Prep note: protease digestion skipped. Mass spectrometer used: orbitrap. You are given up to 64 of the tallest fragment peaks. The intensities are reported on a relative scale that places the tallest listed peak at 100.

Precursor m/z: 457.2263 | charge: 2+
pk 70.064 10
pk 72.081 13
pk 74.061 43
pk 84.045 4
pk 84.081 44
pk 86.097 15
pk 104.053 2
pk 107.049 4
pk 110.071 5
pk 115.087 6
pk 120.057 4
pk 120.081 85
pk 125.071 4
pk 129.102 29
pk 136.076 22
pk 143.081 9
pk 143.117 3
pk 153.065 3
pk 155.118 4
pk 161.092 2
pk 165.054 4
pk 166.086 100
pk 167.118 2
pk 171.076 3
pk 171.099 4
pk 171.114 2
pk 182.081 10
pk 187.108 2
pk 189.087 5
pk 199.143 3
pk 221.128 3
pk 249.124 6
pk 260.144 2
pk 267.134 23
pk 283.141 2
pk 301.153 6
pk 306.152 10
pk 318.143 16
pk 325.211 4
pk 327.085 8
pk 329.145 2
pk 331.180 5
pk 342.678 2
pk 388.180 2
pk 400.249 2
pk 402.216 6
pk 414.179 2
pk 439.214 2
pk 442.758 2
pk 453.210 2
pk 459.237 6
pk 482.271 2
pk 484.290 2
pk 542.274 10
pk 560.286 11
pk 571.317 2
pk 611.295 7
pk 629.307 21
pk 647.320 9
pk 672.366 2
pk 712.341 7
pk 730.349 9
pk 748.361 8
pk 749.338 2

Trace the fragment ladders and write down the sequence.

Precursor m/z 457.2263, charge 2+, neutral mass 912.438 Da.

b ladder (N-terminus first), start = proton (1.007):
b2 260.144: +259.137 = a gap, perhaps K + M
b3 331.180: +71.036 = A
b4 402.216: +71.036 = A
b5 459.237: +57.021 = G
b6 560.286: +101.049 = T
b7 647.320: +87.034 = S
b8 748.361: +101.041 = T
From the end of the b ladder to the whole peptide (MH+, less water): 147.07 = F

From these steps alone: (259.137 Da)AAGTSTF.

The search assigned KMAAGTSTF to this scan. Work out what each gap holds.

259.137: KM, 259.135 by calculation
Total: 912.438 Da calculated, 912.438 Da from the precursor.

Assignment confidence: secure
Peaks accounted for: 74.061 (imm T), 84.081 (imm K-NH3), 104.053 (imm M), 115.087 (AA-CO internal), 120.081 (imm F), 143.081 (AA internal), 161.092 (TS-CO internal), 166.086 (y1), 171.076 (TS-H2O internal), 189.087 (TS internal), 249.124 (y2-H2O), 260.144 (b2), 267.134 (y2), 301.153 (AAGT internal), 331.180 (b3), 402.216 (b4), 459.237 (b5), 542.274 (b6-H2O), 560.286 (b6), 629.307 (b7-H2O), 647.320 (b7), 730.349 (b8-H2O), 748.361 (b8)